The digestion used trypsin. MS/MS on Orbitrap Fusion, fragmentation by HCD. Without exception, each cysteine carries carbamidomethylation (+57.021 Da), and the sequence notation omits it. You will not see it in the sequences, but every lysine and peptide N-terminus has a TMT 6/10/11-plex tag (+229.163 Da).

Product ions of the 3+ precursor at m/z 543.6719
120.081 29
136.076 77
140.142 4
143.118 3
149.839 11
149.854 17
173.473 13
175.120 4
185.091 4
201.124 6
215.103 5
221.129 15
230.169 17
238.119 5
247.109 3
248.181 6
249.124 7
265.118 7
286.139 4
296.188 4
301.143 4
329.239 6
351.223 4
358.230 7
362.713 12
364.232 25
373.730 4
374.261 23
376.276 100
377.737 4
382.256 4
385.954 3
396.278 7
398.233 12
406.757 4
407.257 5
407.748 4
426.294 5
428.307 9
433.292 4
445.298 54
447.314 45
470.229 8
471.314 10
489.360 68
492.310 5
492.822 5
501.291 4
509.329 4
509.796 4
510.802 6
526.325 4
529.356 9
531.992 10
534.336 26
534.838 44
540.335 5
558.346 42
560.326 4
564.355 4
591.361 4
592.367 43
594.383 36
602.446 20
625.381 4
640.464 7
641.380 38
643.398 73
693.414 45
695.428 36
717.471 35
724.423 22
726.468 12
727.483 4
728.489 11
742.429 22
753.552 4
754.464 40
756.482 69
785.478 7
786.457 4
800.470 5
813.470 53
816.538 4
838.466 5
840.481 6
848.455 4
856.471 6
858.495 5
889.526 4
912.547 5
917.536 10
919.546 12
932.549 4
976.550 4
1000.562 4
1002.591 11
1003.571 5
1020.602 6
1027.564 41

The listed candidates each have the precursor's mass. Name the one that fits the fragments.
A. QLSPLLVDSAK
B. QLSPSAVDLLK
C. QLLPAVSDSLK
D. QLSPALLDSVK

Option: B; peptide: QLSPSAVDLLK. Matching the b and y ions to the spectrum gives 6 for A, 11 for B, 4 for C and 4 for D.

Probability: 99%
Fragment assignments: y1 at 376.28, y2 at 489.36, b6 at 813.47, b3 at 558.35, b8 at 1027.56, y4 at 717.47, b5-H2O at 724.42, b5 at 742.43, y3 at 602.45, whole tag at 230.17, b2 at 471.31, internal PSAVD at 470.23, b1 at 358.23, a6 at 785.48, b3-H2O at 540.34, y5 at 816.54, internal AVD at 286.14